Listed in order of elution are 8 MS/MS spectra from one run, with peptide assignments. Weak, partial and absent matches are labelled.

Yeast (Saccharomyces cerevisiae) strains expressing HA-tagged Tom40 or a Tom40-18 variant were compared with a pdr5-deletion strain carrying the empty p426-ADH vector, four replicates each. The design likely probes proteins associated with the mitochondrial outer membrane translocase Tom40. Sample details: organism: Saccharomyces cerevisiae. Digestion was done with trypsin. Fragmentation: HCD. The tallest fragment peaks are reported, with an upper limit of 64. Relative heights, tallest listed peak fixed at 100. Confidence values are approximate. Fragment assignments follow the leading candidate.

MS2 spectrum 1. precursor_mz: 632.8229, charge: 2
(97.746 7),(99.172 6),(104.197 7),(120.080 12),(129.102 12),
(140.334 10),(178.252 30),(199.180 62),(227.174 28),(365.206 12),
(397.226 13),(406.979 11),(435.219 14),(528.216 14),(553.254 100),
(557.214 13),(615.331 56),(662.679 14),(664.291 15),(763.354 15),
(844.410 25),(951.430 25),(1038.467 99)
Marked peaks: [(129.102, "y1-H2O"), (199.180, "a2"), (227.174, "b2"), (435.219, "y5"), (664.291, "y7"), (763.354, "y8"), (951.430, "y10"), (1038.467, "y11")]
Proposed peptide: ILSSTVNDGSSGK (strong, 90%)

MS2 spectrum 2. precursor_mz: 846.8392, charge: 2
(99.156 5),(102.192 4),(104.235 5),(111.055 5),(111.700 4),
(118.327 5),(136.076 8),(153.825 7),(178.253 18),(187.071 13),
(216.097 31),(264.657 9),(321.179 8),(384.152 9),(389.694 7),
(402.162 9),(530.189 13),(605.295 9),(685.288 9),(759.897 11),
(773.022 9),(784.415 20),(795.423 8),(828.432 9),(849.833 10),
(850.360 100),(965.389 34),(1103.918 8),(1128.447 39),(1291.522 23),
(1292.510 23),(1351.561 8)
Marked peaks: [(136.076, "imm(Y)"), (187.071, "b2"), (216.097, "internal SQ"), (321.179, "y3"), (384.152, "b4-H2O"), (402.162, "b4"), (530.189, "internal PC[+71.0371]EE"), (850.360, "y7"), (965.389, "y8"), (1128.447, "y9"), (1291.522, "y10")]
Proposed peptide: ADSQYYDPC[+71.0371]EESSK (strong, 90%)

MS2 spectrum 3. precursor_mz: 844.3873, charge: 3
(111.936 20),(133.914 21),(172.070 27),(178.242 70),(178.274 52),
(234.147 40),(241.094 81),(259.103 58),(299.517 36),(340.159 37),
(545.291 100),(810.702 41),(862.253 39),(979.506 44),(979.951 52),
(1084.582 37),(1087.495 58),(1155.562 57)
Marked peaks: [(172.070, "b2"), (234.147, "y2"), (241.094, "b3-H2O"), (259.103, "b3"), (340.159, "b4-H2O"), (545.291, "y5"), (1087.495, "y21^2"), (1155.562, "y11")]
Proposed peptide: NGSVSEANSDTNSIASTVHDPVDSK (strong, 90%)

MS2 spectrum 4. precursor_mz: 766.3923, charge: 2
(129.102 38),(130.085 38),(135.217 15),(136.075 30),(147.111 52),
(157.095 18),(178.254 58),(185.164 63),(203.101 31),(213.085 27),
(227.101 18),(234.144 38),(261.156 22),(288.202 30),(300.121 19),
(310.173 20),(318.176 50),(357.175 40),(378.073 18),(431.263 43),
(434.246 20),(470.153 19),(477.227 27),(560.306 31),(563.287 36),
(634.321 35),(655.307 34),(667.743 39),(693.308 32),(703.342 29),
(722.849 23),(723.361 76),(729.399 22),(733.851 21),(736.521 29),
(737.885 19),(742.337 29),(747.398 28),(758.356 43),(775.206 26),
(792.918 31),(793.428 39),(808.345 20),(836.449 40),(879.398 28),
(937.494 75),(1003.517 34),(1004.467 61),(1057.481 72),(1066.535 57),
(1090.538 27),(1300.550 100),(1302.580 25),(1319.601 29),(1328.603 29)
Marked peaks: [(129.102, "y1-H2O"), (130.085, "y1-NH3"), (147.111, "y1"), (185.164, "a2"), (310.173, "b3-H2O"), (434.246, "y3"), (563.287, "y4"), (634.321, "y5"), (729.399, "y6-H2O"), (747.398, "y6"), (1003.517, "y9"), (1090.538, "y10"), (1302.580, "y12-NH3"), (1319.601, "y12")]
Proposed peptide: VIDNSGAQLAEC[+71.0371]IK (strong, 90%)

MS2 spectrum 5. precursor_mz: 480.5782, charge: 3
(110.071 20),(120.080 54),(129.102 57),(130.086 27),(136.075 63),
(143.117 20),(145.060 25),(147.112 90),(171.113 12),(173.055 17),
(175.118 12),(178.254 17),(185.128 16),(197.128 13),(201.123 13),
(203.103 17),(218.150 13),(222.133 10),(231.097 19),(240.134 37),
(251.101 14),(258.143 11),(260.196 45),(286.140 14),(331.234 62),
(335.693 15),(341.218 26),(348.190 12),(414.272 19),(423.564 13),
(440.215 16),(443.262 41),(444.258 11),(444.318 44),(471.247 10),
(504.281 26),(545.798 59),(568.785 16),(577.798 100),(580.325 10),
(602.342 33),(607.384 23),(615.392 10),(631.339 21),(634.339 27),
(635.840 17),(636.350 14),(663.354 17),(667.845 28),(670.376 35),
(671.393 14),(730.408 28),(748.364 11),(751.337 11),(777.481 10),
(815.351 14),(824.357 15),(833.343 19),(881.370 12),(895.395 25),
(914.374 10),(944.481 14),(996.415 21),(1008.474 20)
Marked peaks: [(129.102, "y1-H2O"), (130.086, "y1-NH3"), (136.075, "imm(Y)"), (143.117, "internal GL-CO"), (145.060, "a2"), (147.112, "y1"), (171.113, "internal GL"), (173.055, "b2"), (185.128, "internal IA"), (258.143, "a3"), (260.196, "y2"), (286.140, "b3"), (331.234, "y3"), (348.190, "internal YIA"), (444.318, "y4"), (504.281, "y8^2"), (545.798, "y9-CH4SO^2"), (568.785, "y9-H2O^2"), (577.798, "y9^2"), (602.342, "y10-CH4SO^2"), (607.384, "y5"), (634.339, "y10^2"), (833.343, "b7"), (996.415, "b8")]
Proposed peptide: DGLM[+15.9949]REDYIALK (very strong, 99%)

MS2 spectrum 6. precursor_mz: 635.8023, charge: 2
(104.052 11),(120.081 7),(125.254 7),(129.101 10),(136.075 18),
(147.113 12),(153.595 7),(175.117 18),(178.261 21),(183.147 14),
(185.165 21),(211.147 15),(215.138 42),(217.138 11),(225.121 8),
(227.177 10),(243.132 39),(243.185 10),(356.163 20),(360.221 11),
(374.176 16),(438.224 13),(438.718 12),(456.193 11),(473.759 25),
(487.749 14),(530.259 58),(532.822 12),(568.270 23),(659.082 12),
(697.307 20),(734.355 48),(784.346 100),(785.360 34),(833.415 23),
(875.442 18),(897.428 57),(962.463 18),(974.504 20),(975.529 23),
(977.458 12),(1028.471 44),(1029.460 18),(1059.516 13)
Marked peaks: [(104.052, "imm(M)"), (136.075, "imm(Y)"), (175.117, "y1"), (215.138, "a2"), (225.121, "b2-H2O"), (243.132, "b2"), (356.163, "b3-H2O"), (374.176, "b3"), (568.270, "y4"), (697.307, "y5"), (784.346, "y6"), (897.428, "y7"), (1028.471, "y8")]
Proposed peptide: ELMLSEYTER (very strong, 99%)

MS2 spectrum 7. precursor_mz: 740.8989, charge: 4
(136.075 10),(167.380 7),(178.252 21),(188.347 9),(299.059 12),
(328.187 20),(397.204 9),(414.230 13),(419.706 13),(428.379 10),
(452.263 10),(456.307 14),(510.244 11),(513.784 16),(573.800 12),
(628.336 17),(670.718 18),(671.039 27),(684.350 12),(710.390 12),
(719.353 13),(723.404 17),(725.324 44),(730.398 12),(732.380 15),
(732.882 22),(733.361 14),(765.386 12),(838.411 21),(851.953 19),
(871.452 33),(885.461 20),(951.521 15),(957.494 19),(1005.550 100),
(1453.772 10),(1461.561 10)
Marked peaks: [(419.706, "b8^2"), (725.324, "b7"), (838.411, "b8"), (851.953, "y15^2"), (871.452, "y7"), (1005.550, "y18^2")]
Proposed peptide: SHSTSPQILPPLPVGISQHLPSQQQQR (weak, 60%); another sequence or form (weak, 40%)

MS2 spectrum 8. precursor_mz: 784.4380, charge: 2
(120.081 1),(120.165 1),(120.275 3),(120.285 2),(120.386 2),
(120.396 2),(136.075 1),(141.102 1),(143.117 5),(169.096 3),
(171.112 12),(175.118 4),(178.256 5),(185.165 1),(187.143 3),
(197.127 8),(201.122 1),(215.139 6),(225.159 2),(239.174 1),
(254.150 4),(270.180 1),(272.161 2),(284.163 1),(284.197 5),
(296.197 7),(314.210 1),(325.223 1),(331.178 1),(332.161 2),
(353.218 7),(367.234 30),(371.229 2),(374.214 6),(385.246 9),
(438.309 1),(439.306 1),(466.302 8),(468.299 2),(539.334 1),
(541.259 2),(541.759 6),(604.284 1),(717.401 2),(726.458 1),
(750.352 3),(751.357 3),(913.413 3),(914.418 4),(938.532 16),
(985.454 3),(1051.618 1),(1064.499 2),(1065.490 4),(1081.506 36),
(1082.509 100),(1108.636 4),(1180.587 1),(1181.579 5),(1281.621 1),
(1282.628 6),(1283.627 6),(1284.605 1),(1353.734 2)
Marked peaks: [(175.118, "y1"), (187.143, "a2"), (197.127, "b2-H2O"), (215.139, "b2"), (284.163, "b3-H2O"), (726.458, "y6"), (938.532, "y8"), (1051.618, "y9"), (1108.636, "y10"), (1353.734, "y13")]
Proposed peptide: LTSSAGIPDEVIPLR (strong, 90%)